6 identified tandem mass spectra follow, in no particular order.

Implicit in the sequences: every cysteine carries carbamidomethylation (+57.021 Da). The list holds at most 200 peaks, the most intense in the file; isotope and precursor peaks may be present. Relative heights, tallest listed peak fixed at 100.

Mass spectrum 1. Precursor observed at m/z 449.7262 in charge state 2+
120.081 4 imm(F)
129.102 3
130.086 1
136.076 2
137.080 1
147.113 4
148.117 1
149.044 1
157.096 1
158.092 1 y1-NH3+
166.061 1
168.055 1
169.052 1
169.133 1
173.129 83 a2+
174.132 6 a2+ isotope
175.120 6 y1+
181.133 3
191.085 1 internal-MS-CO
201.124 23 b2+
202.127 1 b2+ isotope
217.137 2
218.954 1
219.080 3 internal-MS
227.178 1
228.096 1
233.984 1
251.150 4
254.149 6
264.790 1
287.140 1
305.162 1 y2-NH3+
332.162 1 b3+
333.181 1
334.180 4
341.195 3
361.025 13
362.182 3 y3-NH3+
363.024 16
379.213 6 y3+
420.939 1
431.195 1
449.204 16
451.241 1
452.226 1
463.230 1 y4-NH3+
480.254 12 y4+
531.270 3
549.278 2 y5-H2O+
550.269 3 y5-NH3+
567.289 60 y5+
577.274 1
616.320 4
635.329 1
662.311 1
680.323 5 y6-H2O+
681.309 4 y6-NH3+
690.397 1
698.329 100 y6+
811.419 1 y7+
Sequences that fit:
* SLMSTGFR	confident
Residues whose order the peaks leave open: G6-F7

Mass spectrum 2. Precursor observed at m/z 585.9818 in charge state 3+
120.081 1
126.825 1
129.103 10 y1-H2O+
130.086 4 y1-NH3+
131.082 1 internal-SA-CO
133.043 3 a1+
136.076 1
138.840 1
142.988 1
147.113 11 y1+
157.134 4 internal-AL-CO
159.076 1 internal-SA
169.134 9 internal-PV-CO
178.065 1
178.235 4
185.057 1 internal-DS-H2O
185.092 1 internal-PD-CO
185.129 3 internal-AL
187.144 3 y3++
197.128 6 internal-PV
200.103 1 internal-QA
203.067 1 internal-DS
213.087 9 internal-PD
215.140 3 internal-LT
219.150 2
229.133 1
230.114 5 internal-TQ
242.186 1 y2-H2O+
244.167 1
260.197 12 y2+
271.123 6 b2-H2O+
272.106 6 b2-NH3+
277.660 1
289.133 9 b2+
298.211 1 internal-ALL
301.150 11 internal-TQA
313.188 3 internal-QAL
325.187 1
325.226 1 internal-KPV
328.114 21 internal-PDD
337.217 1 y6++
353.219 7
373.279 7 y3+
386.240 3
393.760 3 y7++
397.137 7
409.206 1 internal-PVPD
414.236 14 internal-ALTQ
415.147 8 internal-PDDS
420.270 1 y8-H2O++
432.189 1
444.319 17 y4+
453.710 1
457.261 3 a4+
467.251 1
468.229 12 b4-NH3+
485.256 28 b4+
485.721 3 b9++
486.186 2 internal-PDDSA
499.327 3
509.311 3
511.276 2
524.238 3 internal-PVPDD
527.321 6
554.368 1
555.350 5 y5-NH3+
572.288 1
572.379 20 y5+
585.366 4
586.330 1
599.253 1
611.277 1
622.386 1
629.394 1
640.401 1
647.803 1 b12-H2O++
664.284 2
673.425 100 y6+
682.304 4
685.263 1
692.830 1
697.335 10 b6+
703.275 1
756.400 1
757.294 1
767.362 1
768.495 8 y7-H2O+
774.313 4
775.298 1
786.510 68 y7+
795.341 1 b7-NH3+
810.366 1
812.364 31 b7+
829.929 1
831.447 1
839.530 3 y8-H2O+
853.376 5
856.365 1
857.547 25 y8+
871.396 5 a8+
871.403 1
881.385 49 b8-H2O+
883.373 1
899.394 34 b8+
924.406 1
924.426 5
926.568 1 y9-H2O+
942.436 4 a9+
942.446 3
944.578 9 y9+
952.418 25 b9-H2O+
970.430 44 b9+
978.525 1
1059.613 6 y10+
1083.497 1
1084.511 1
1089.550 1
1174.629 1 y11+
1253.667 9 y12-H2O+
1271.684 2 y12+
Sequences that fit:
* CKPVPDDSALTQALLK	confident
Protein's organism: Trichoplusia ni
Residues whose order the peaks leave open: C1-K2, P3-V4

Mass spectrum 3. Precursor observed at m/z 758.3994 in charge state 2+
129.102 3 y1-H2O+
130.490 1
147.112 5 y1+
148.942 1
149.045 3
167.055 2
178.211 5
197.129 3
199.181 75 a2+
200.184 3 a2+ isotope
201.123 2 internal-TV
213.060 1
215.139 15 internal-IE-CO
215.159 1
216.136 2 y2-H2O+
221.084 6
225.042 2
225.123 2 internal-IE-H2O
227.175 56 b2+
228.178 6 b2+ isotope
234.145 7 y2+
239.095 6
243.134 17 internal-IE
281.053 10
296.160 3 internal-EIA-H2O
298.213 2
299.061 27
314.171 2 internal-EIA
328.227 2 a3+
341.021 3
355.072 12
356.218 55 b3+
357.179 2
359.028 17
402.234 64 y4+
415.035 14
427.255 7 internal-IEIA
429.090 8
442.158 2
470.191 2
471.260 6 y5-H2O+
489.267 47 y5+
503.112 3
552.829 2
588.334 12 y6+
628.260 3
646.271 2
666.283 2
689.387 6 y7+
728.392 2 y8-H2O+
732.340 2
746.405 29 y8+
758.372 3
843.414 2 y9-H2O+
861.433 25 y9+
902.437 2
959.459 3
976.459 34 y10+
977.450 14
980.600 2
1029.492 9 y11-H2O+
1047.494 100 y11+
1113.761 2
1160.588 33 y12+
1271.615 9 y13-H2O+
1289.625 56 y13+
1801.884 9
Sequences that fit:
* LIEIADDGTVSPASK	confident
Protein's organism: Trichoplusia ni
Residues whose order the peaks leave open: P12-A13

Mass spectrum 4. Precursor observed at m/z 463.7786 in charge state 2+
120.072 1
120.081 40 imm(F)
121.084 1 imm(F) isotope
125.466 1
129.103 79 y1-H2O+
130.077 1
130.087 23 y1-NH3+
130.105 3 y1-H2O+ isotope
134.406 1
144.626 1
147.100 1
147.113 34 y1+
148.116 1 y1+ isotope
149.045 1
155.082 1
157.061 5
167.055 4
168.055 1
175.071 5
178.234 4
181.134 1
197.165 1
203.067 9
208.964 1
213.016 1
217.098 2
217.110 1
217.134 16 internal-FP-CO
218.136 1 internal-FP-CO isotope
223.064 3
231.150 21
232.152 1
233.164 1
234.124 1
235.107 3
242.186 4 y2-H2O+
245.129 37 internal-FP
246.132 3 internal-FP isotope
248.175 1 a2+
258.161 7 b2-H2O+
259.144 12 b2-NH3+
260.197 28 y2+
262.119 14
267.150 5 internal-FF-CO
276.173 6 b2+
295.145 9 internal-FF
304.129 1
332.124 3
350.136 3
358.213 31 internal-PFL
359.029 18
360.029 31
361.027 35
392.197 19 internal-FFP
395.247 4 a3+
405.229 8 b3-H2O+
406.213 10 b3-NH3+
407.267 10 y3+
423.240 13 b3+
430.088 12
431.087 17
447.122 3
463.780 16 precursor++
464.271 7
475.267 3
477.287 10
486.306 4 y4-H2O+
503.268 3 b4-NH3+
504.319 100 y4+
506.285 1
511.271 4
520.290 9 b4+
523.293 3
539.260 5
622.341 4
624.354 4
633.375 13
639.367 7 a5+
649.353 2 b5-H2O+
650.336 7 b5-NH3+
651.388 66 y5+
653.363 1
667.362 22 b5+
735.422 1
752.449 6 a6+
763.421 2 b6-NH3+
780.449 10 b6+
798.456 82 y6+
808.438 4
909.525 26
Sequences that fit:
* KFFPFLK	confident
Residues whose order the peaks leave open: none

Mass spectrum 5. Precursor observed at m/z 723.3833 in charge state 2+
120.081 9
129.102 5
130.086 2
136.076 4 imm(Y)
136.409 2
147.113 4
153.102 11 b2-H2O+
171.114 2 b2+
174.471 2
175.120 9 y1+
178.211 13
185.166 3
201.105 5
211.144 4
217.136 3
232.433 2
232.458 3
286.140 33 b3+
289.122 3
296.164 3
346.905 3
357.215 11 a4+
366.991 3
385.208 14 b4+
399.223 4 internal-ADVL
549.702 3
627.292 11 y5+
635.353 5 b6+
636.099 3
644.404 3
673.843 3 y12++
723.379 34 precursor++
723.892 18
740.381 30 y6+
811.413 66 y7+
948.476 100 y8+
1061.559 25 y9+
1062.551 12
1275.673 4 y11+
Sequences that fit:
* VADVLHALMSAYR	confident
Residues whose order the peaks leave open: M9-Y12

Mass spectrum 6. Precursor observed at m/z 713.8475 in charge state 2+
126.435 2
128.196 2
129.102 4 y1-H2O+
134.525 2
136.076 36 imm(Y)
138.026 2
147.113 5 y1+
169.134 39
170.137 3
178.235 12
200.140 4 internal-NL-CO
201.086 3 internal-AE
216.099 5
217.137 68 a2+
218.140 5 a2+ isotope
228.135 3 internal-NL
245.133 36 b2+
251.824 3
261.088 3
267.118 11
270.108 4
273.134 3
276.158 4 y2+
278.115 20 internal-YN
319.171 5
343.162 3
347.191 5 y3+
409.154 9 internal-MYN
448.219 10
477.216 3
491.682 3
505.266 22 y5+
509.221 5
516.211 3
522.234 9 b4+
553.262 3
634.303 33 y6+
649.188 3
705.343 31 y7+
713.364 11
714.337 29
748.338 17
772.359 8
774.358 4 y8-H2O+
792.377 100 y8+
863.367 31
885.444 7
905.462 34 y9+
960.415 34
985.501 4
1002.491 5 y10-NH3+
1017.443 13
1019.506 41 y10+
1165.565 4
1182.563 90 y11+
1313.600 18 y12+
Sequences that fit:
* IMYNLSAEGTAEK	confident
Protein's organism: Trichoplusia ni
Residues whose order the peaks leave open: G9-T10

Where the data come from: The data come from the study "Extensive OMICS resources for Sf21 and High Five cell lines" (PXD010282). The study's record names Spodoptera frugiperda and Trichoplusia ni. The peptides result from digestion with trypsin. Note that fragments of known charge are reported as if singly charged.